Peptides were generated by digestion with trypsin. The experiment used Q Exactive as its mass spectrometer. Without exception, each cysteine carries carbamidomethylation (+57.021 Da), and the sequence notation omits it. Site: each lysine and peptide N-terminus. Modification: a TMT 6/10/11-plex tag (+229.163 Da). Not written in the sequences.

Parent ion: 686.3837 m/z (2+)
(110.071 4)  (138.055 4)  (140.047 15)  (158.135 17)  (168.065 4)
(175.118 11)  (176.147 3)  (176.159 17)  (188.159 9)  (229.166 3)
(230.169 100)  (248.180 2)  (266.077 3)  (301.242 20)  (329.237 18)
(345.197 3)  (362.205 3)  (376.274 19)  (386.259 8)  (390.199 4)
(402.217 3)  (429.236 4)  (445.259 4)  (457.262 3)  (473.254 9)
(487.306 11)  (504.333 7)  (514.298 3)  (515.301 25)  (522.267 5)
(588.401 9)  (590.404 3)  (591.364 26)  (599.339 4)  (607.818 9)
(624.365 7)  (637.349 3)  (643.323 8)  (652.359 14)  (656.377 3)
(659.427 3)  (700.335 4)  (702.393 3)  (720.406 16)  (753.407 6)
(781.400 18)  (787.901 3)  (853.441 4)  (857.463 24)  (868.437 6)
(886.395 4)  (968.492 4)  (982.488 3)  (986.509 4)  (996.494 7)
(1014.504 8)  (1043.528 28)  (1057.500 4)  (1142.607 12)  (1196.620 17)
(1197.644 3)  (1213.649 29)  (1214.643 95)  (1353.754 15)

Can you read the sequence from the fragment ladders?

The precursor m/z of 686.3837 at charge 2+ translates to a neutral mass of 1370.753 Da.

y ladder (C-terminus first), start = water + proton (19.018):
y1 376.274: +357.256 = K(+229.16)
y2 504.333: +128.059 = Q
y3 591.364: +87.031 = S
y4 720.406: +129.042 = E
y5 857.463: +137.057 = H
y6 986.509: +129.046 = E
y7 1043.528: +57.019 = G
Remainder from the last y ion to MH+: 328.23 = V with the terminal +229.16

b ladder as read from the N-terminus, with a proton (1.007) as the base:
b1 329.237: +328.230 = V with the terminal +229.16
b2 386.259: +57.022 = G
b3 515.301: +129.042 = E
b4 652.359: +137.058 = H
b5 781.400: +129.041 = E
b6 868.437: +87.037 = S
b7 996.494: +128.057 = Q
From the last b ion to the whole peptide (MH+ - H2O): 357.26 = K(+229.16)

The peptide assignment is VGEHESQK, for which the calculated mass is 1370.756 Da.

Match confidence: 99%
Matched peaks: H immonium 110.07 | tag ion 230.17 | a1 301.24 | b1 329.24 | y1 376.27 | b2 386.26 | y5^2 429.24 | a3 487.31 | y2 504.33 | b3 515.30 | y7^2 522.27 | y3 591.36 | a4 624.37 | b4 652.36 | y4-H2O 702.39 | y4 720.41 | a5 753.41 | b5 781.40 | y5 857.46 | b6 868.44 | y6-H2O 968.49 | y6 986.51 | b7 996.49 | y7 1043.53